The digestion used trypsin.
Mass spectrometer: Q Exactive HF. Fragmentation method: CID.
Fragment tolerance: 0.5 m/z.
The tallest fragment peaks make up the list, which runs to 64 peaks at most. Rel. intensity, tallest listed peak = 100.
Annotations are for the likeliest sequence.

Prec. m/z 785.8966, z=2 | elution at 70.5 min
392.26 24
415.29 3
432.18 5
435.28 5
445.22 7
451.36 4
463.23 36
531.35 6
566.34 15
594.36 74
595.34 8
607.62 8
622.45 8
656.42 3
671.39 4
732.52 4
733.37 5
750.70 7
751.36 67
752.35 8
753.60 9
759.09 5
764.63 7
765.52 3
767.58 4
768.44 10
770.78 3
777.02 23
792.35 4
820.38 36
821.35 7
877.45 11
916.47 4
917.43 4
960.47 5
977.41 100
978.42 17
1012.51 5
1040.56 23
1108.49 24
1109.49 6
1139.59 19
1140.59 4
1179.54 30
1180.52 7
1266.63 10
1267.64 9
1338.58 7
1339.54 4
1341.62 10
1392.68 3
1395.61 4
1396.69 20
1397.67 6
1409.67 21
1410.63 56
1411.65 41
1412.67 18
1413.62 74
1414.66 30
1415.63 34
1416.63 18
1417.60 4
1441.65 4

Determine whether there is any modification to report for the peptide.
Yes. Reportable: a TMTpro tag on the N-terminus.

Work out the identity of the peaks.
y3 (432.18); y4 (531.35); y6 (751.36); y8 (977.41); y9 (1108.49); y10 (1179.54); b1 (392.26); b2 (463.23); b3 (594.36); b5 (820.38); b6 (877.45); b7 (1040.56); b8 (1139.59); b9 (1267.64); b10 (1396.69); y3-NH3 (415.29); y6-H2O (733.37); y8-NH3 (960.47); b2-H2O (445.22); a2 (435.28); a3 (566.34); a5 (792.35); a7 (1012.51); prec-H2O 2+ (777.02); b3 iso1 (595.34); y6 iso1 (752.35); b5 iso1 (821.35); y8 iso1 (978.42); y9 iso1 (1109.49); b8 iso1 (1140.59); y10 iso1 (1180.52); b10 iso1 (1397.67)

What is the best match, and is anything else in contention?
[TMTpro]-SAMPEGYVQER
Conf.: secure, 99%

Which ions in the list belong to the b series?
b1, b2, b3, b5, b6, b7, b8, b9 and b10.

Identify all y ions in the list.
y3, y4, y6, y8, y9 and y10.

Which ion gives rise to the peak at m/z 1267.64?
The ion at m/z 1267.64 is b9, corresponding to the first 9 residues (SAMPEGYVQ), charge 1+.